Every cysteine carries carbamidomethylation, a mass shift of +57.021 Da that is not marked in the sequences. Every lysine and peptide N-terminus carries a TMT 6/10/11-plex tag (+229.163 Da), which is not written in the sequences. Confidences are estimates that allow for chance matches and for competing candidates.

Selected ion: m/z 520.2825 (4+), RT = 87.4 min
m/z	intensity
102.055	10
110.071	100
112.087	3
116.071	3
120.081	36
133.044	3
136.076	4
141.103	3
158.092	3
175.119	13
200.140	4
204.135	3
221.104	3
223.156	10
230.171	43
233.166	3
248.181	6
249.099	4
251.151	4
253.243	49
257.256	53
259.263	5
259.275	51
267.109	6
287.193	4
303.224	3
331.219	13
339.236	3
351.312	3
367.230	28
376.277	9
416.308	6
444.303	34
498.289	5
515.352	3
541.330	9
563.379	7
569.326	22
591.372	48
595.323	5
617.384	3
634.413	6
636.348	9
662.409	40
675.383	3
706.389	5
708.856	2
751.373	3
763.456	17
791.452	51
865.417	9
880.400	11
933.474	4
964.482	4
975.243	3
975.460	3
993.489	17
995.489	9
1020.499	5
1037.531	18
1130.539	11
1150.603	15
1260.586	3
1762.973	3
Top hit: TIFAEHLSEECKR (near certain)
Mods: only the fixed ones; Explained intensity: 58%; Backbone bonds with an ion: 8 of 12; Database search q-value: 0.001; Protein: Large subunit ribosomal protein L3e (MGAL_10B086701, A0A8B6D622); Protein positions: 106-118; Protein's organism: Mytilus galloprovincialis; Precursor neutral mass: 2077.101 Da
What each peak is:
102.055	10	imm E
110.071	100	imm H
112.087	3	imm R-NH3
116.071	3	n/a
120.081	36	imm F
133.044	3	imm C(cam)
136.076	4	n/a
141.103	3	n/a
158.092	3	y1-NH3
175.119	13	y1
200.140	4	n/a
204.135	3	n/a
221.104	3	n/a
223.156	10	int(HL-CO)
230.171	43	cleaved tag
233.166	3	n/a
248.181	6	n/a
249.099	4	int(EH-H2O)
251.151	4	int(HL)
253.243	49	n/a
257.256	53	n/a
259.263	5	n/a
259.275	51	n/a
267.109	6	int(EH)
287.193	4	n/a
303.224	3	a1
331.219	13	b1
339.236	3	n/a
351.312	3	n/a
367.230	28	n/a
376.277	9	n/a
416.308	6	a2
444.303	34	b2
498.289	5	n/a
515.352	3	y2-NH3
541.330	9	n/a
563.379	7	a3
569.326	22	n/a
591.372	48	b3
595.323	5	n/a
617.384	3	n/a
634.413	6	a4
636.348	9	n/a
662.409	40	b4
675.383	3	y3-NH3
706.389	5	n/a
708.856	2	y9++
751.373	3	n/a
763.456	17	a5
791.452	51	b5
865.417	9	n/a
880.400	11	n/a
933.474	4	y5-NH3
964.482	4	n/a
975.243	3	n/a
975.460	3	n/a
993.489	17	n/a
995.489	9	n/a
1020.499	5	y6-NH3
1037.531	18	y6
1130.539	11	n/a
1150.603	15	y7
1260.586	3	n/a
1762.973	3	n/a

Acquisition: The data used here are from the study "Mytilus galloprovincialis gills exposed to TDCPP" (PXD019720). Sample origin: Mytilus galloprovincialis. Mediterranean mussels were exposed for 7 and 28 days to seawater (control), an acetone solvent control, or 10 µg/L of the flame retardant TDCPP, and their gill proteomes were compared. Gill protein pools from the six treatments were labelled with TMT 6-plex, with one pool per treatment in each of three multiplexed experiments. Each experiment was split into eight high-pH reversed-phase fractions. The sample: run type: fraction series; material: gills; mixed conditions: control, solvent control (acetone) and TDCPP 10 µg/L at 7 and 28 days; extract: high pH reversed-phase peptide fraction; fraction: fraction 6. Protease for the digest: trypsin. The experiment used LTQ Orbitrap Elite as its mass spectrometer.